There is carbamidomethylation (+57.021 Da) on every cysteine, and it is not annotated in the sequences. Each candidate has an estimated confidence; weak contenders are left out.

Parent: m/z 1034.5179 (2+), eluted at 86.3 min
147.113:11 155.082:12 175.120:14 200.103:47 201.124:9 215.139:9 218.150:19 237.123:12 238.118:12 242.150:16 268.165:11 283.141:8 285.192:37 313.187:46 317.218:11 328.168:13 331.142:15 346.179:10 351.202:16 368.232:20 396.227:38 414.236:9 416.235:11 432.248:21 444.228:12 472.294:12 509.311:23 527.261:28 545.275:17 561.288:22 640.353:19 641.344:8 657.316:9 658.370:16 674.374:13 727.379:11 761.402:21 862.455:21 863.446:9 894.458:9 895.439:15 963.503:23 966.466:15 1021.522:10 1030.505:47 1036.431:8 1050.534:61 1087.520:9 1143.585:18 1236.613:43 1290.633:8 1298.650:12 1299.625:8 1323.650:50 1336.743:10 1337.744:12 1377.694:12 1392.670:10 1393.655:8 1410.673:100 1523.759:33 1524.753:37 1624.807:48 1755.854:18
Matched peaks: 1410.673 y13; 1050.534 y10; 1323.650 y12; 1624.807 y15; 200.103 b3; 313.187 b4; 1236.613 y11; 285.192 a4; 1523.759 y14; 527.261 b6-H2O; 963.503 y9; 561.288 y5; 862.455 y8; 432.248 y4; 761.402 y7; 640.353 b7-H2O; 218.150 y2; 1755.854 y16; 545.275 b6; 242.150 internal-GAL; 674.374 y6; 328.168 internal-LMT-H2O; 444.228 b5; 317.218 y3; 147.113 y1; 727.379 b8-H2O; 416.235 a5; 1392.670 y13-H2O; 346.179 internal-LMT; 1087.520 b11-H2O; 414.236 y4-H2O; 201.124 y2-NH3; 215.139 internal-TL; 1393.655 y13-NH3
Proposed sequence: AGALMTLSSWSTTSLEDVAK, probability 99%
Modifications: none
Elemental formula: C89H146N22O32S
Theoretical neutral mass: 2067.0194 Da
Mass error: +0.9 ppm
Bond coverage: 17 of 19
From protein: Glycolate Oxidase (GOX, D8LDI6)
Order taken from the database: A1-A3
Likely interfering peptide: VTQGCFSFLPDLSDDQIK [z=2] - 1030.505 y9; 1143.585 y10; 1377.694 y12; 1524.753 y13

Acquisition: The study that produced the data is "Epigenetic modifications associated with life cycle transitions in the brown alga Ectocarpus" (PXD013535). The material is from Ectocarpus siliculosus. Experimental condition: strain: Ec32; material: histones from isolated nuclei; extract: acid-extracted histones, SDS-PAGE gel band, protease digest. Peptides were generated by digestion with trypsin. Instrument: Q Exactive HF-X, HCD.